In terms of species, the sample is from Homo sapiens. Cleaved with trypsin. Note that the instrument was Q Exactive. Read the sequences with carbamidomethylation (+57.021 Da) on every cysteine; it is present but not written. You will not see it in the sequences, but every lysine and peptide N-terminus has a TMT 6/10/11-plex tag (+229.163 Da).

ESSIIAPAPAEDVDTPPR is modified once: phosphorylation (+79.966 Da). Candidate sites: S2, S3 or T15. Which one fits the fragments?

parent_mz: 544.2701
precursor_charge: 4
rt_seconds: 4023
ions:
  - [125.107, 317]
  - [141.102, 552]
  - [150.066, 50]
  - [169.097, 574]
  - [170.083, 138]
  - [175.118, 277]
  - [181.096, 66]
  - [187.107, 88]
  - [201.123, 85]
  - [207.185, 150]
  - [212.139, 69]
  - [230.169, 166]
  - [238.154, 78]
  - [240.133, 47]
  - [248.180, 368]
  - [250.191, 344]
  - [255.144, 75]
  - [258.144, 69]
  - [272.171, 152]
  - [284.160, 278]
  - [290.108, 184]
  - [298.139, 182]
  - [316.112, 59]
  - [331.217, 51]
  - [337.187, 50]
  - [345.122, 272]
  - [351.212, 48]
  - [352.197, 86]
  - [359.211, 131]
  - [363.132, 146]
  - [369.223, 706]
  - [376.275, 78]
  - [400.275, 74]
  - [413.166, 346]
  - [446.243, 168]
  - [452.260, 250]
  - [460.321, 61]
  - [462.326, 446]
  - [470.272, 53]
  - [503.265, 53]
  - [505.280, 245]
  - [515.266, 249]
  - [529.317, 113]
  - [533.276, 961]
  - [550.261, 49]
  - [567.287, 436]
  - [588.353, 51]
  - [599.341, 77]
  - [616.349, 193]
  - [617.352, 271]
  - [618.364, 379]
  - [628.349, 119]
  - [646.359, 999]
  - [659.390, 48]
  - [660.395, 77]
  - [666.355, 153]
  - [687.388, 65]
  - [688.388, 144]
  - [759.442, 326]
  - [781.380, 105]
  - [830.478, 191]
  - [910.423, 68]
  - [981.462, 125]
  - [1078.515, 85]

The residue carrying it is T15: ESSIIAPAPAEDVDT[Phospho]PPR. T15, not S3, is consistent with b3 at 533.276, b4 at 646.359 and b5 at 759.442. Fits T15, not S2: b3 at 533.276, b4 at 646.359 and b5 at 759.442.

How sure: 99%
What each peak is:
| m/z | ion |
|---|---|
| 141.102 | internal AP-CO |
| 169.097 | internal AP |
| 175.118 | y1 |
| 201.123 | internal SI |
| 230.169 | intact tag |
| 240.133 | internal APA |
| 255.144 | y2-NH3 |
| 272.171 | y2 |
| 298.139 | internal PAE |
| 316.112 | internal AED |
| 331.217 | a1 |
| 337.187 | internal APAP |
| 351.212 | y3-H2O |
| 352.197 | y3-NH3 |
| 359.211 | b1 |
| 369.223 | y3 |
| 413.166 | internal PAED |
| 446.243 | b2 |
| 452.260 | y4-H3PO4 |
| 505.280 | a3 |
| 515.266 | b3-H2O |
| 533.276 | b3 |
| 567.287 | y5-H3PO4 |
| 618.364 | a4 |
| 628.349 | b4-H2O |
| 646.359 | b4 |
| 666.355 | y6-H3PO4 |
| 759.442 | b5 |
| 781.380 | y7-H3PO4 |
| 830.478 | b6 |
| 910.423 | y8-H3PO4 |
| 981.462 | y9-H3PO4 |
| 1078.515 | y10-H3PO4 |